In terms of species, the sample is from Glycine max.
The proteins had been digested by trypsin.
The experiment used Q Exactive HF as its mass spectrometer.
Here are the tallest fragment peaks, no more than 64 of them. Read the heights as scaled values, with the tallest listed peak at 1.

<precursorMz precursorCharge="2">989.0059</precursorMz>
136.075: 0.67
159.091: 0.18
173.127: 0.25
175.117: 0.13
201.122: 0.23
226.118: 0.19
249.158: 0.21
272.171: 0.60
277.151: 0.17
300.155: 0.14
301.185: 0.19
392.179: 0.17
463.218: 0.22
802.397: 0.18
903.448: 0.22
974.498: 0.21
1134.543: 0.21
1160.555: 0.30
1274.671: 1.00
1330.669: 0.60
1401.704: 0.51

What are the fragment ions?
y1 +R at 175.12; y2 +P at 272.17; y8 at 802.40; y9 +T at 903.45; y10 +A at 974.50; y11 +W at 1160.56; y13 +GL at 1330.67; y14 +A at 1401.70; b2 +YL at 277.15; b3 +D at 392.18; b4 +A at 463.22; a2 at 249.16; internal SL-CO at 173.13; internal SL at 201.12; internal LDA at 300.16; immonium Y at 136.08; immonium W at 159.09

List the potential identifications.
YLDALAGLWATSLGGSEPR
Reliability: confident

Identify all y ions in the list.
y1, y2, y8, y9, y10, y11, y13 and y14.